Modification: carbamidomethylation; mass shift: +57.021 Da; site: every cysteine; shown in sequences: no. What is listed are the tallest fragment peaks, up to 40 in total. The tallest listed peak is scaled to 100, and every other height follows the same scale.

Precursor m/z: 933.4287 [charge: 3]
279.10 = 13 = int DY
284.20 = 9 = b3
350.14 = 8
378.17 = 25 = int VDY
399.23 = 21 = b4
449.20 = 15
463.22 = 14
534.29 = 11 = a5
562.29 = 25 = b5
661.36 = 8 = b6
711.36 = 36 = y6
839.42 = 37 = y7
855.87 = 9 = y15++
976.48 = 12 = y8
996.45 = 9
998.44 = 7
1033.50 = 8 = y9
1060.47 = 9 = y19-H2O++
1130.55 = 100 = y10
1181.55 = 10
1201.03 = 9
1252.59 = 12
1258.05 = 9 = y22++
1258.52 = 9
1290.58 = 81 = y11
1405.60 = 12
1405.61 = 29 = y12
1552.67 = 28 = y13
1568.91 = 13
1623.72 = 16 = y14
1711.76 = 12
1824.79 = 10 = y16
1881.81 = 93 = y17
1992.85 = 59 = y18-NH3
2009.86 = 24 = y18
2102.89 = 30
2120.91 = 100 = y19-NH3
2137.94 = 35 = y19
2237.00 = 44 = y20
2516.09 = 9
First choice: ALVDYVQQGNSAFDCPGHQGGQFFR, confident, 99%
PTMs: only the fixed ones
Chemical formula: C123H176N36O38S
Theoretical neutral mass: 2797.2667 Da
Bonds covered: 17 of 24

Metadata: Sample from Enterobacter cloacae. Conditions of this sample: strain: ATCC 23355; material: cell lysate; extract: streptavidin enrichment of click-labelled proteins. Proteolysis was carried out with trypsin. The experiment used Q Exactive Plus as its mass spectrometer. Fragment peaks have been charge-reduced to 1+ wherever their charge could be determined.